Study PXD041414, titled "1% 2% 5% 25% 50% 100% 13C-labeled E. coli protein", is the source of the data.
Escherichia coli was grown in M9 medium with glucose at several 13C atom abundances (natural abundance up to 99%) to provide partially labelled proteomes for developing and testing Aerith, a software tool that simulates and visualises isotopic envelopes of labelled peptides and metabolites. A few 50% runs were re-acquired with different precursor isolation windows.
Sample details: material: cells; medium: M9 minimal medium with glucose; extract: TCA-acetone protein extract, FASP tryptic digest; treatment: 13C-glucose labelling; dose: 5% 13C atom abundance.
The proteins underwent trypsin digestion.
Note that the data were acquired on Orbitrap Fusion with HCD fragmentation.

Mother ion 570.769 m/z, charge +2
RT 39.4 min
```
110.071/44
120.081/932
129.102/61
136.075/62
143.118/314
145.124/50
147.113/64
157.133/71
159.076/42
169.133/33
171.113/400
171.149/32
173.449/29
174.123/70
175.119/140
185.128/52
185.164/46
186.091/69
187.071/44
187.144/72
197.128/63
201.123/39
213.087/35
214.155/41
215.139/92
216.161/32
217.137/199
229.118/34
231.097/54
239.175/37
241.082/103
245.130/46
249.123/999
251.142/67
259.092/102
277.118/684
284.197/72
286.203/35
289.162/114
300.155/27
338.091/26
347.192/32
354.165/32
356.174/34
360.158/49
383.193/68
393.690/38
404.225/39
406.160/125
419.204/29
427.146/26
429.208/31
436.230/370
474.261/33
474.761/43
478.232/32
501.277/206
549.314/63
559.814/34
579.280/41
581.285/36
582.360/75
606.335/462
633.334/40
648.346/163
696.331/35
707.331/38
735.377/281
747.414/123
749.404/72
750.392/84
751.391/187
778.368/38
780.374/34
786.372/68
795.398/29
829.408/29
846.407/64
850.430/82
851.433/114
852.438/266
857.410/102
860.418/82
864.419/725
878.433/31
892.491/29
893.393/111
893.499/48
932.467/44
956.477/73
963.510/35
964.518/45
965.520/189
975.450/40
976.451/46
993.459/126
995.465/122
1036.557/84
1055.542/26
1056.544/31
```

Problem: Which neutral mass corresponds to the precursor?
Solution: Mass (neutral) 1139.523 Da, computed as (m/z − 1.00728) × 2.

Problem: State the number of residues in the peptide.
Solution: The peptide has 9 residues.

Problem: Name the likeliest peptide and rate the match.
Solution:
1. FEEEGIFNR (near certain)

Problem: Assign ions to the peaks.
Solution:
120.081 → imm. F
143.118 → int(GI-CO)
159.076 → int(EG-CO)
171.113 → int(GI)
175.119 → y1
187.071 → int(EG)
231.097 → int(EE-CO)
241.082 → int(EE-H2O)
249.123 → a2
259.092 → int(EE)
277.118 → b2
289.162 → y2
300.155 → int(EGI)
406.160 → b3
419.204 → y3-NH3
436.230 → y3
549.314 → y4
606.335 → y5
735.377 → y6
846.407 → y7-H2O
864.419 → y7
975.450 → y8-H2O
976.451 → y8-H2O M+1
993.459 → y8